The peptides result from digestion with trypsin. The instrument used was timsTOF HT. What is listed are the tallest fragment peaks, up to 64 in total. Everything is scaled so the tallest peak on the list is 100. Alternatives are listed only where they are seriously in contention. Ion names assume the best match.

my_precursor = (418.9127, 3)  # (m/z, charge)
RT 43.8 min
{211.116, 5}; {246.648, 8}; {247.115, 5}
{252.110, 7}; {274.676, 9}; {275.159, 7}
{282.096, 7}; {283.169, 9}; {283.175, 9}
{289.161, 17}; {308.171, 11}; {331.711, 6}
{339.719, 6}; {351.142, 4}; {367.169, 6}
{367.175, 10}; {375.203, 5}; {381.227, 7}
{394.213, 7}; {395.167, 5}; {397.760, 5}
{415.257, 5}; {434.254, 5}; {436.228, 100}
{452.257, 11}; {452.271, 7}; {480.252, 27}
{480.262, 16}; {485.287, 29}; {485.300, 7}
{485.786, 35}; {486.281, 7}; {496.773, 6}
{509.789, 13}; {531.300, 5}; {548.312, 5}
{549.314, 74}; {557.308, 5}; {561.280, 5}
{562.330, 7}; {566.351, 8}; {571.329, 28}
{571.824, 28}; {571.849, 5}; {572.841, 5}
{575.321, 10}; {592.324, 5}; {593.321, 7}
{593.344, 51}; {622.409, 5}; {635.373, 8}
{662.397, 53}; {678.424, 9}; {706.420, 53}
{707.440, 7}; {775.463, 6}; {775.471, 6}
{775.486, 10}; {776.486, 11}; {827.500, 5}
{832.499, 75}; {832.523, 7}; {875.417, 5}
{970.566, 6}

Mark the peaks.
436.228 y3, 832.499 y7, 549.314 y4, 662.397 y5, 706.420 b7, 593.344 b6, 485.786 y8^2+ iso1, 485.287 y8^2+, 571.329 y10^2+, 480.252 b5, 289.161 y2, 308.171 internal HGI, 575.321 b6-H2O, 775.486 y6, 678.424 a7, 275.159 y4^2+, 562.330 y10-H2O^2+, 367.169 internal ATHG, 375.203 internal LFN, 531.300 y4-H2O

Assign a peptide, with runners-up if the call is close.
LATHGILLFNR 0.99

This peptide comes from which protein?
30S ribosomal protein S7 (NEF87_001569, A0ABY6HS41), residues 46 to 56.

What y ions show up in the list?
y2, y3, y4, y5, y6, y7, y8 and y10.

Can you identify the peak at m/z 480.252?
The peak at m/z 480.252 is b5: the first 5 residues (LATHG), charge 1+.

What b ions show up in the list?
b5, b6 and b7.